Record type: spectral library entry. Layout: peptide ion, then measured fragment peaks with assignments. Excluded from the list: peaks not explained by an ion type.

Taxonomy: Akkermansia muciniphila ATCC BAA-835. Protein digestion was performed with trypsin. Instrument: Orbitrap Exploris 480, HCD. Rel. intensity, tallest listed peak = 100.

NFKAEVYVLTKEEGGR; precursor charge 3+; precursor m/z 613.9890
120.080 33 F immonium
136.075 26 Y immonium
232.140 100 y2
234.124 43 a2
262.118 9 b2
289.162 10 y3
338.175 11 y6++
388.699 18 y7++
418.204 19 y4
445.240 18 y8++
526.951 16 y14+++
547.247 35 y5
575.976 11 y15+++
576.304 23 y10++
625.842 9 y11++
675.343 34 y6
689.363 19 b6
690.366 26 y12++
725.880 51 y13++
776.393 60 y7
789.929 41 y14++
852.422 21 b7
889.479 43 y8
951.486 18 b8
988.545 18 y9
1151.599 16 y10
Confidence: 0.90